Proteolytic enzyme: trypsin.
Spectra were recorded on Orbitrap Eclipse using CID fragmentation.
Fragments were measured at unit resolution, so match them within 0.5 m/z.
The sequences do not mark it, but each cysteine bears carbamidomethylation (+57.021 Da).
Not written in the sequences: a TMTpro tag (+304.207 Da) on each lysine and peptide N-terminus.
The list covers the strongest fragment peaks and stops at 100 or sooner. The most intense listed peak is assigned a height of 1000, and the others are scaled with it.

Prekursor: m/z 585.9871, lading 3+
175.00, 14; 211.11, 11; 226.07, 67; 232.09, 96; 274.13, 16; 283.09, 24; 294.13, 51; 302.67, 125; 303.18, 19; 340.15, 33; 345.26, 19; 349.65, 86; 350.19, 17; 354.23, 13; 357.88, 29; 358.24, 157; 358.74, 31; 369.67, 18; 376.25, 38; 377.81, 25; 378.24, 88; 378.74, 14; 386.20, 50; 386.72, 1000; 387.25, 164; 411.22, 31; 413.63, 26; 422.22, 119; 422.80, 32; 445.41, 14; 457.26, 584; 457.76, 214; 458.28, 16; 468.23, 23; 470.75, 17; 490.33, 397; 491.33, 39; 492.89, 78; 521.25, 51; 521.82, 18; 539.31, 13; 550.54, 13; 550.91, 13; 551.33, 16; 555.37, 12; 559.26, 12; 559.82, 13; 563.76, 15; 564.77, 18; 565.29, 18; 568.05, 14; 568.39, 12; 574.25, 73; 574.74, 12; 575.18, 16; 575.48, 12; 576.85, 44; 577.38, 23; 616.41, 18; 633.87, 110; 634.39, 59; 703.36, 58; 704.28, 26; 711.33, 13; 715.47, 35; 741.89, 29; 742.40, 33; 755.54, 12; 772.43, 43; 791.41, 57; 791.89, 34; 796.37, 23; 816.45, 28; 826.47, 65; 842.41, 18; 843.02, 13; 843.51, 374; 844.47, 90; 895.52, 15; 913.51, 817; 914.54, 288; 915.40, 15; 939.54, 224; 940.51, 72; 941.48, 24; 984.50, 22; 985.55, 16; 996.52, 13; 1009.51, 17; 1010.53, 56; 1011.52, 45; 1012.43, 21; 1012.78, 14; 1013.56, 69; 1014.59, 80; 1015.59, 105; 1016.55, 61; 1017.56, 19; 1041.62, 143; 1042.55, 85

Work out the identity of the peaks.
358.24 is b4++; 376.25 is b1+; 386.72 is b5++; 411.22 is y3+; 422.22 is b6++; 457.26 is y7++; 490.33 is b2+; 491.33 is b2+ iso1; 492.89 is y8++; 521.25 is y9++; 574.25 is y4+; 633.87 is y11++; 703.36 is y5+; 704.28 is y5+ iso1; 715.47 is b4+; 741.89 is b11++; 772.43 is b5+; 791.41 is b12++; 816.45 is y6+; 826.47 is b6-NH3+; 843.51 is b6+; 844.47 is b6+ iso1; 913.51 is y7+; 914.54 is y7+ iso1; 984.50 is y8+; 985.55 is y8+ iso1; 1041.62 is y9+; 1042.55 is y9+ iso1

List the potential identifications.
1) ANPQGAPLEYHVR	confident